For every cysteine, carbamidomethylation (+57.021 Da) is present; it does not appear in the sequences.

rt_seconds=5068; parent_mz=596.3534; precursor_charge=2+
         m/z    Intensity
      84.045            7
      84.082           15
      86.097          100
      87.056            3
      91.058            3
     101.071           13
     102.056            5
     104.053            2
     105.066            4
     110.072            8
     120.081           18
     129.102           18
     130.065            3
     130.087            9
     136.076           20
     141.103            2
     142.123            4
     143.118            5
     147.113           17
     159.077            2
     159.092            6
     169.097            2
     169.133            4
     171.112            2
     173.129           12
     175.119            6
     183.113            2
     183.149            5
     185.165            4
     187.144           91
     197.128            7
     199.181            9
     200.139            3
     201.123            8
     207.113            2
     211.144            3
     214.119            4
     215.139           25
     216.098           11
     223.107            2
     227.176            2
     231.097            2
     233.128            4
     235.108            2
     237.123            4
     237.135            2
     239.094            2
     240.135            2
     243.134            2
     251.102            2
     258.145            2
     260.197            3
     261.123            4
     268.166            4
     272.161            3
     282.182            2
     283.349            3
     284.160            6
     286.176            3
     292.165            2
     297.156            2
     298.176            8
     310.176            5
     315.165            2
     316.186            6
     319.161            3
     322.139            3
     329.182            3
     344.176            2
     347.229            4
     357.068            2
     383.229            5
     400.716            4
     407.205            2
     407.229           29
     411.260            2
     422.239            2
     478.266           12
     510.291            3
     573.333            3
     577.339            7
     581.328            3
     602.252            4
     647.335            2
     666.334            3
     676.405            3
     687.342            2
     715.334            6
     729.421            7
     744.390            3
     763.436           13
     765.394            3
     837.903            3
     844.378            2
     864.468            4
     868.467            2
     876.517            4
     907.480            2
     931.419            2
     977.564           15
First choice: TITLSVVAPYK (high)
PTMs: none; Molecular formula: C56H94N12O16; Explained intensity: 63%; Backbone bonds with an ion: 9 of 10; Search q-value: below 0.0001; From protein: Ig-like domain-containing protein (LOC127370695, A0A8P4KK41); Location: 131-141; Species: Dicentrarchus labrax; Residues whose order the peaks leave open: T1-I2
Fragment assignments:
| m/z | ion |
|---|---|
| 84.082 | immonium K-NH3 |
| 86.097 | immonium L/I |
| 129.102 | y1-H2O |
| 130.087 | y1-NH3 |
| 136.076 | immonium Y |
| 141.103 | internal AP-CO |
| 143.118 | internal VA-CO |
| 147.113 | y1 |
| 169.097 | internal AP |
| 171.112 | internal VA |
| 173.129 | internal LS-CO |
| 183.113 | internal LS-H2O |
| 187.144 | a2 |
| 197.128 | b2-H2O |
| 201.123 | internal LS |
| 215.139 | b2 |
| 233.128 | internal PY-CO |
| 261.123 | internal PY |
| 268.166 | internal VAP |
| 286.176 | internal SVV |
| 292.165 | y2-H2O |
| 298.176 | b3-H2O |
| 310.176 | y2 |
| 316.186 | b3 |
| 407.229 | y3 |
| 411.260 | b4-H2O |
| 478.266 | y4 |
| 577.339 | y5 |
| 676.405 | y6 |
| 763.436 | y7 |
| 876.517 | y8 |
| 977.564 | y9 |

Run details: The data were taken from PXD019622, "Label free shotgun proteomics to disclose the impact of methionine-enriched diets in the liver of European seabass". Taxon: Dicentrarchus labrax. Sample details: material: liver; time: 85 days of feeding. The digesting enzyme was trypsin. Acquired on Q Exactive.